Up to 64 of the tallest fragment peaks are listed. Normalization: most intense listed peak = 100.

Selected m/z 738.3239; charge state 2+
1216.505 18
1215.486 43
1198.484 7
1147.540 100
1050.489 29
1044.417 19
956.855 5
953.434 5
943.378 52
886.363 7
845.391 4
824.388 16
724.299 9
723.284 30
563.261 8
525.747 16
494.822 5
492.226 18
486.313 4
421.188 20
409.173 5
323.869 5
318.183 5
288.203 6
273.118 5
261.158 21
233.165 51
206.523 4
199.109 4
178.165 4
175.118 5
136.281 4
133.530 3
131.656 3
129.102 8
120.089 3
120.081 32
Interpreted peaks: 120.081 -> immonium F; 129.102 -> y1-H2O; 233.165 -> a2; 261.158 -> b2; 273.118 -> internal GNT; 318.183 -> b3; 421.188 -> y3; 492.226 -> y4; 563.261 -> y5; 723.284 -> y6; 886.363 -> y7; 943.378 -> y8; 1044.417 -> y9; 1198.484 -> b11-NH3; 1215.486 -> b11
Call: LFGNTGYC[Carbamidomethyl]AAC[Carbamidomethyl]NK, 99%
Modifications: carbamidomethylation on C8 and carbamidomethylation on C11 | Calculated mass: 1474.6333 Da | Error: -0.0 ppm | Explained intensity: 56% | Backbone bonds with an ion: 10 of 12 | Precursor neutral mass: 1474.633 Da | Stretches of unproven order: L1-F2, N12-K13

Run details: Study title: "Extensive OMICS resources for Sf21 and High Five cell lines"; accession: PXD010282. The study's record names Spodoptera frugiperda and Trichoplusia ni. The sample: strain: High Five; material: cells; extract: tryptic peptides, high pH reversed-phase prefractionated; method: MaxQuant Andromeda peak list, HCD FTMS. Peptides were generated by digestion with trypsin. Note that fragments of known charge are reported as if singly charged.